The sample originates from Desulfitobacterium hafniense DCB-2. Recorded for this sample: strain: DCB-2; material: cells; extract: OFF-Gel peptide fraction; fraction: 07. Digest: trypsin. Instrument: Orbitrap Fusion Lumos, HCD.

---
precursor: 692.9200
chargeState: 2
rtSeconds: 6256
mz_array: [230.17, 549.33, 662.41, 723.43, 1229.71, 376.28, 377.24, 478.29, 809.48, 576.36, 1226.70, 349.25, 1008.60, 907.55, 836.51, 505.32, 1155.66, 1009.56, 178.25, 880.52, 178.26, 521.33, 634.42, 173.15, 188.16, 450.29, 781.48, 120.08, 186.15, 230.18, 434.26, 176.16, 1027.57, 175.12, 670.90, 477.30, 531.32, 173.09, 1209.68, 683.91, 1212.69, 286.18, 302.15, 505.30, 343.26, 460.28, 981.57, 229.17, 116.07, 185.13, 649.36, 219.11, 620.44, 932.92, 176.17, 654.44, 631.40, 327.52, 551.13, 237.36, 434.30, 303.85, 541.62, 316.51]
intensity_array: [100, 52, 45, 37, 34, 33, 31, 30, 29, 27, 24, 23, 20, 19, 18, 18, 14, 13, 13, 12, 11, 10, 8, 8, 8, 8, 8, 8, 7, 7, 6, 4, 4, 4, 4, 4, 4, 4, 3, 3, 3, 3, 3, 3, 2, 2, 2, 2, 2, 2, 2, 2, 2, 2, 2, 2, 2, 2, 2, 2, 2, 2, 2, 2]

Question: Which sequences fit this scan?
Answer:
#1 [TMT6plex]-FTALFAEK[TMT6plex] | confident, 99%

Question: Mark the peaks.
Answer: y1 (376.28), y2 (505.32), y3 (576.36), y4 (723.43), y5 (836.51), y6 (907.55), y7 (1008.60), b1 (377.24), b2 (478.29), b3 (549.33), b4 (662.41), b5 (809.48), b6 (880.52), b7 (1009.56), b2-H2O (460.28), b3-H2O (531.32), a1 (349.25), a2 (450.29), a3 (521.33), a4 (634.42), a5 (781.48), a7 (981.57), parent-H2O++ (683.91), internal TA (173.09), internal AL (185.13), internal FA (219.11), internal TAL (286.18), imm F (120.08), intact tag (230.17)

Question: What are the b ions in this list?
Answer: b1, b2, b3, b4, b5, b6 and b7.

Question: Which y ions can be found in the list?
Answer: y1, y2, y3, y4, y5, y6 and y7.

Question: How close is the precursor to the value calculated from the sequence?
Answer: The deviation from the calculated m/z of 692.9157 is +6.3 ppm.

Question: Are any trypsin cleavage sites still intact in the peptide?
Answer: No missed sites.